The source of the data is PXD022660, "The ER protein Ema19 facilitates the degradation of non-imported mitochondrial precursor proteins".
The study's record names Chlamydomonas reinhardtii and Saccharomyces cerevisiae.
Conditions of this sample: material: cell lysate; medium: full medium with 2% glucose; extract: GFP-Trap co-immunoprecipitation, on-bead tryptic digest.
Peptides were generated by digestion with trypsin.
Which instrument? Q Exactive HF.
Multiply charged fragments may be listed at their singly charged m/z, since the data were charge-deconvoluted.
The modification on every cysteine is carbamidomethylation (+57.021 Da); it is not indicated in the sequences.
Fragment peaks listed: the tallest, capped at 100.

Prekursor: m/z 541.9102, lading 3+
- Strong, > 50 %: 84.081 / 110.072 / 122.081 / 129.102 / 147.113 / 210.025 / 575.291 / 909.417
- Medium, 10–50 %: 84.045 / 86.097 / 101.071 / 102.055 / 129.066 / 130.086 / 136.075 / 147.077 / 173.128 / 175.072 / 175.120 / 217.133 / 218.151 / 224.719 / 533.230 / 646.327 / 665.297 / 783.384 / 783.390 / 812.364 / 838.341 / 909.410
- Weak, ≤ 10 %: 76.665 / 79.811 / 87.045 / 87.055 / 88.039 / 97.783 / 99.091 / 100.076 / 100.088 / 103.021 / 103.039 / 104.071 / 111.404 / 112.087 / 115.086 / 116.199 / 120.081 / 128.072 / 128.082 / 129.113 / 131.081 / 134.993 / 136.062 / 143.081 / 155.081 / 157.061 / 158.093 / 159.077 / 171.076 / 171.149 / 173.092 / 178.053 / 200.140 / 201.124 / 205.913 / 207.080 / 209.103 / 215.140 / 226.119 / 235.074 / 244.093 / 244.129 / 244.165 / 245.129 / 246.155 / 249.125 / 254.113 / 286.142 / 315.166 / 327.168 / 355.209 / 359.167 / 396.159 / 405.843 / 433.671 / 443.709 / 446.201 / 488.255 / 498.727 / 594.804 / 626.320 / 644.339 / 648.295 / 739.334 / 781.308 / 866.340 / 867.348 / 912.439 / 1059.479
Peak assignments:
84.081 → immonium K-NH3
575.291 → y(5)
110.072 → immonium H
646.327 → y(6)
175.120 → y(1)
812.364 → p²⁺
102.055 → immonium E
783.384 → y(7)
84.045 → immonium E-H2O
101.071 → immonium Q
207.080 → a(2)
488.255 → y(4)
112.087 → immonium R-NH3
912.439 → y(8)
235.074 → b(2)
120.081 → immonium F
158.093 → y(1)-NH3
1059.479 → y(9)
246.155 → y(2)
171.076 → b(2)-CH4SO
87.055 → immonium N
648.295 → b(6)-CH4SO
88.039 → immonium D
129.113 → immonium R
Putative peptide: M[Oxidation]SSDKFEHASQNAR
Match probability: 99%
Other contenders: nothing close
Modifications: oxidation on M1; Formula: C65H102N22O25S; Error: -1.2 ppm; Cleavages seen: 9 of 13; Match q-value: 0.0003; Protein match: Small ribosomal subunit protein mS35 (RSM24, Q03976); Residues: 236-249; Measured neutral mass: 1622.709 Da